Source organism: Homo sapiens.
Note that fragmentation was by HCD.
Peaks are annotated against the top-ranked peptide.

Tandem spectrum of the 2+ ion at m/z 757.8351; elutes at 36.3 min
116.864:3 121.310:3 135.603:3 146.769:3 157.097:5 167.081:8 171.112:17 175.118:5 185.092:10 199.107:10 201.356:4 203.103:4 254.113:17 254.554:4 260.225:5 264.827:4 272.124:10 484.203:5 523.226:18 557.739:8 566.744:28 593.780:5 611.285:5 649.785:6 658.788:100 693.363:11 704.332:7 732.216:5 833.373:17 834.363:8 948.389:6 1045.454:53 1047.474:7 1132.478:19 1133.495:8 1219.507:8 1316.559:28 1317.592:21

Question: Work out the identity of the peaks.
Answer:
  175.118 y(1)
  704.332 y(6)
  833.373 y(7)
  948.389 y(8)
  1045.454 y(9)
  523.226 y(9)^2
  1132.478 y(10)
  566.744 y(10)^2
  1219.507 y(11)
  1316.559 y(12)
  658.788 y(12)^2
  199.107 b(2)
  557.739 y(10)-18^2
  649.785 y(12)-18^2
  171.112 a(2)
  157.097 int(PS-28)
  167.081 int(PS-18)
  185.092 int(PS)
  254.113 int(PSS-18)
  272.124 int(PSS)
  484.203 int(PSSPD)

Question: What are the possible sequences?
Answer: PTPSSPDESENQAR (0.90)

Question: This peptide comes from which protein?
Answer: Arginase-2, mitochondrial (ARG2, P78540), residues 338 to 351.

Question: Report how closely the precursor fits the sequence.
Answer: Using the theoretical m/z of 757.8395, one obtains an error of -5.8 ppm.

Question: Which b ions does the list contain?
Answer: b2.